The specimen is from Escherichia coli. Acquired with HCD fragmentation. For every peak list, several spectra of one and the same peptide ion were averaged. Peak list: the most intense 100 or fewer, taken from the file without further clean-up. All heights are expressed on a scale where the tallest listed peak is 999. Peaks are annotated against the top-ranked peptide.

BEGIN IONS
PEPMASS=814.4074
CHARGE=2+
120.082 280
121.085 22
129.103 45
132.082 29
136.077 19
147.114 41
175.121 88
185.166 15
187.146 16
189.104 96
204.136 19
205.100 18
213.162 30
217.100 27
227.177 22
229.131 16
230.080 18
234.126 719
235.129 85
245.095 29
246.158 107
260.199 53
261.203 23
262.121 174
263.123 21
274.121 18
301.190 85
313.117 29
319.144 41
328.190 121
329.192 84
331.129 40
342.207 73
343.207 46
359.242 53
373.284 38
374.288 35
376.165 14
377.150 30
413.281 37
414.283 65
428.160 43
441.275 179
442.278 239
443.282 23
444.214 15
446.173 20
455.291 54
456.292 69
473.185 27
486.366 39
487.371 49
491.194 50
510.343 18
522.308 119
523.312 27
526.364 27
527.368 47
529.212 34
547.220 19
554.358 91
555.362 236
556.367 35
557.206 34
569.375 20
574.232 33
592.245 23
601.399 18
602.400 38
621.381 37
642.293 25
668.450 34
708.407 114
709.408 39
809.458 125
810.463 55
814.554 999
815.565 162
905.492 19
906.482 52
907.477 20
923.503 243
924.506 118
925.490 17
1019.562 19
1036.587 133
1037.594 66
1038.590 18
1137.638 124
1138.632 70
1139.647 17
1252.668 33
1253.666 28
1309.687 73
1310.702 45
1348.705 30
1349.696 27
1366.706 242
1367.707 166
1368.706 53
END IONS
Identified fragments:
  175.12 y1
  246.16 y2
  359.24 y3
  522.31 y4
  621.38 y5
  708.41 y6
  809.46 y7
  923.50 y8
  1036.59 y9
  1137.64 y10
  1252.67 y11
  1309.69 y12
  1366.71 y13
  262.12 b2
  319.14 b3
  376.17 b4
  491.19 b5
  592.25 b6
  229.13 y2-NH3
  905.49 y8-H2O
  906.48 y8-NH3
  1019.56 y9-NH3
  1348.71 y13-H2O
  473.19 b5-H2O
  574.23 b6-H2O
  234.13 a2
  205.10 internal FG
  230.08 internal GGD
  331.13 internal GGDT
  377.15 internal FGGD
  444.21 internal DTLN
  120.08 immonium F
  136.08 immonium Y
  121.09 immonium F isotope
  235.13 a2 isotope
  263.12 b2 isotope
  523.31 y4 isotope
  709.41 y6 isotope
  810.46 y7 isotope
  907.48 y8-NH3 isotope
  924.51 y8 isotope
  1037.59 y9 isotope
  1038.59 y9 2nd isotope
  1138.63 y10 isotope
  1139.65 y10 2nd isotope
  1253.67 y11 isotope
  1310.70 y12 isotope
  1349.70 y13-H2O isotope
  1367.71 y13 isotope
  1368.71 y13 2nd isotope
Possible peptides:
1. [Carbamyl]-AFGGDTLNTSVYIAR - confident
Calculated monoisotopic mass: 1626.8002 Da
Cleavages seen: 13 of 14
Order not fixed by the main ion series: A1-F2